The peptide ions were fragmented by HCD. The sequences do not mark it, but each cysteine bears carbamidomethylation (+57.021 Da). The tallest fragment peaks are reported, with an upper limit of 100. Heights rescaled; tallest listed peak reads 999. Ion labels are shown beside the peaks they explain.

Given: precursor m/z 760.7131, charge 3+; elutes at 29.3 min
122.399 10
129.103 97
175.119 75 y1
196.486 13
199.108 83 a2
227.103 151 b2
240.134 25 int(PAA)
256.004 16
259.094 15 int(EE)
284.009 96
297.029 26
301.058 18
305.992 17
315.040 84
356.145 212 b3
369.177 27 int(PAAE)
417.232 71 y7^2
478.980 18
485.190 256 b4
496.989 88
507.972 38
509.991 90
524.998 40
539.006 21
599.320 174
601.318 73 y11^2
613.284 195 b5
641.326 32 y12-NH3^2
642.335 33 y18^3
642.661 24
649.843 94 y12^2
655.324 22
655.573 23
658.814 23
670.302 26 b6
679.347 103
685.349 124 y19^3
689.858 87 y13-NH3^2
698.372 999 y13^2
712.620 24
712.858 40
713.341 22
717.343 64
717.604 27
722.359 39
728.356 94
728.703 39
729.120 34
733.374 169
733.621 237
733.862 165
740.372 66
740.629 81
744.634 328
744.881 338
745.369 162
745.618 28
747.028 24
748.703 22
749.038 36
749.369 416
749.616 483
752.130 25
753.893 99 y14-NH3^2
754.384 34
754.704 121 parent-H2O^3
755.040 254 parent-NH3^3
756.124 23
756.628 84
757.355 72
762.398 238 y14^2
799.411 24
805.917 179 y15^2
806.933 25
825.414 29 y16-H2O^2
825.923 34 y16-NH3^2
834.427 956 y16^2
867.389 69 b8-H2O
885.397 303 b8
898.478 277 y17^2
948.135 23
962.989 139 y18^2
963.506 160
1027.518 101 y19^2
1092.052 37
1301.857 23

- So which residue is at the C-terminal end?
  Arginine, R.

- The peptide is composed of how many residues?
  21 residues in total.

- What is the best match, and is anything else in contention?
  PEEEKGSQPPPAAESQSSLRR
Certainty: 99%